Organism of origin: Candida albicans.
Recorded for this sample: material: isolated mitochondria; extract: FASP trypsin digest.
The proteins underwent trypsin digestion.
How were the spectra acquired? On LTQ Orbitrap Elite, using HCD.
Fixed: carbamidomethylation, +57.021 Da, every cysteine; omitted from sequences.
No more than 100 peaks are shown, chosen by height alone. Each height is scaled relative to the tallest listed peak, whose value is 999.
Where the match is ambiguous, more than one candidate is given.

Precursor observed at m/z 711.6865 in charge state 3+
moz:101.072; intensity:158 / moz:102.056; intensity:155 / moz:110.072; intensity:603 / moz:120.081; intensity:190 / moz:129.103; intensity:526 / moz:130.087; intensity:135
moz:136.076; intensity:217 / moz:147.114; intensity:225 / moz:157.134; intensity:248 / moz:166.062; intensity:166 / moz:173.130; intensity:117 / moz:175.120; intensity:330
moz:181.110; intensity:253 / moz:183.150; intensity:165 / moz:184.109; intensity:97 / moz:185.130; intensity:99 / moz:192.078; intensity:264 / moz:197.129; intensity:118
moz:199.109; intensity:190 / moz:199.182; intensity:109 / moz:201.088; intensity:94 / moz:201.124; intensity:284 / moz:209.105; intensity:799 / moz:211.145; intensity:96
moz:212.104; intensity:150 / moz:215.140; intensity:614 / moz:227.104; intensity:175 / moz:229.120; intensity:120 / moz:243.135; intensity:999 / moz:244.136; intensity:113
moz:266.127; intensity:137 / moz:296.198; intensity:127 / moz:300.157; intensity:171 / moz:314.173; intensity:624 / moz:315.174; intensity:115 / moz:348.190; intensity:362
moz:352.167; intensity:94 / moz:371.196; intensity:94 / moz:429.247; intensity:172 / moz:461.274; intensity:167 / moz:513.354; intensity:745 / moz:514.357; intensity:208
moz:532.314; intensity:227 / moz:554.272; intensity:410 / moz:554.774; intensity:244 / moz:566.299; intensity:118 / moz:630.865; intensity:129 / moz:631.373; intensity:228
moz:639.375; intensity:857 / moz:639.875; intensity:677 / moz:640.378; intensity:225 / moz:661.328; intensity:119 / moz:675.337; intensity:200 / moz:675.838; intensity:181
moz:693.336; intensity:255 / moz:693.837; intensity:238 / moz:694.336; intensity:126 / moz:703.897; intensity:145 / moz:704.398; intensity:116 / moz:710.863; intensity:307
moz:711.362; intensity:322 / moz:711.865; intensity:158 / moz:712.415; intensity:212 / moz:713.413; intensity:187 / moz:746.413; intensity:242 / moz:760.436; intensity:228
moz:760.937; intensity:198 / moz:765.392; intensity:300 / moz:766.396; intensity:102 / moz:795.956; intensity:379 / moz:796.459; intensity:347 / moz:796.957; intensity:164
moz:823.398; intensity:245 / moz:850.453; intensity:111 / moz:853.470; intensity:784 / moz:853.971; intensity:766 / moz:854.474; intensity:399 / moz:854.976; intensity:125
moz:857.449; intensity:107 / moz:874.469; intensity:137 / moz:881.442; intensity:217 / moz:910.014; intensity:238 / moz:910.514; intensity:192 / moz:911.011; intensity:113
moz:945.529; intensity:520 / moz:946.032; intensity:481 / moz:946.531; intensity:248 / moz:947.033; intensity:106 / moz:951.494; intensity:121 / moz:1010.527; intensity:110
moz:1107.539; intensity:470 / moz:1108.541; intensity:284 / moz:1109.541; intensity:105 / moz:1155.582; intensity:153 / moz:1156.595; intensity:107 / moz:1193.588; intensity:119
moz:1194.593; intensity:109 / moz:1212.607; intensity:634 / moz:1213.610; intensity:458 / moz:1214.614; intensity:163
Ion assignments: y1 147.114, y4 348.190, y5 461.274, y6 532.314, y7 631.373, y8 746.413, y9 874.469, b2 212.104, y1-H2O 129.103, y1-NH3 130.087, y9-NH3 857.449, a2 184.109, Imm-Q 101.072, Imm-H 110.072, Imm-F 120.081, Imm-Y 136.076
What it could be:
- NPGAFIHYSNSAQDVAIGGSK, probability 99%
Mods: none | Formula: C93H141N27O31 | Calculated mass: 2132.0287 Da | Explained intensity: 14% | Bonds covered: 8 of 20 | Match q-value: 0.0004 | Source protein: Dip5p (DIP5, A0A1D8PCR4) | Protein positions: 237-257 | Measured neutral mass: 2132.038 Da | Order taken from the database: N1-P2, G3-A12, G18-S20